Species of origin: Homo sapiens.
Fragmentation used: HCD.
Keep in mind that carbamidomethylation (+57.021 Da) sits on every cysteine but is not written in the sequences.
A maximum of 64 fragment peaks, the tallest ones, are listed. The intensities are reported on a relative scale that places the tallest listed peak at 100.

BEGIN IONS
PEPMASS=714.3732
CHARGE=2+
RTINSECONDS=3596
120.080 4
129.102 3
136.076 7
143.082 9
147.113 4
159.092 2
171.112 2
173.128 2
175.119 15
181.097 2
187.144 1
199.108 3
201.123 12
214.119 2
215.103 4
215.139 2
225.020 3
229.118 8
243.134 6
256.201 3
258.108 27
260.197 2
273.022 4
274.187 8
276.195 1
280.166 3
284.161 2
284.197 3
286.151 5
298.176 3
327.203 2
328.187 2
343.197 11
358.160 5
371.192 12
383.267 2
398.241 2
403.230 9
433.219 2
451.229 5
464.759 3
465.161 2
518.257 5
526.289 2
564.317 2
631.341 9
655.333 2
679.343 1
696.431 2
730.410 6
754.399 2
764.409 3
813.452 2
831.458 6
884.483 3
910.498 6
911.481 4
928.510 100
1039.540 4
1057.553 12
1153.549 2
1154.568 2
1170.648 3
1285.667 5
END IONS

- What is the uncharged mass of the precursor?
  1426.732 Da = 2 × (m/z − 1.00728).

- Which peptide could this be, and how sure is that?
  {"[Carbamyl]-VDLEPTVIDEVR": "99%"}

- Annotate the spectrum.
  b1 at 143.082 | PT-CO internal at 171.112 | TV-CO internal at 173.128 | y1 at 175.119 | PT-H2O internal at 181.097 | PT internal at 199.108 | TV internal at 201.123 | LE-CO internal at 215.139 | DL internal at 229.118 | LE internal at 243.134 | b2 at 258.108 | y2 at 274.187 | PTV-H2O internal at 280.166 | PTV internal at 298.176 | VID internal at 328.187 | a3 at 343.197 | DLE internal at 358.160 | b3 at 371.192 | y3 at 403.230 | y8++ at 464.759 | y4 at 518.257 | PTVID internal at 526.289 | y5 at 631.341 | PTVIDE internal at 655.333 | y6 at 730.410 | y7-H2O at 813.452 | y7 at 831.458 | y8-NH3 at 911.481 | y8 at 928.510 | y9-H2O at 1039.540 | y9 at 1057.553 | b10 at 1154.568 | y11 at 1285.667

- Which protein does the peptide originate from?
  Tubulin alpha-1A chain (TUBA1A, Q71U36), residues 68 to 79; the same sequence is also encoded elsewhere (other genes: 2).

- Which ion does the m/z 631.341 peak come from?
  The ion at m/z 631.341 is y5, corresponding to the last 5 residues (IDEVR), charge 1+.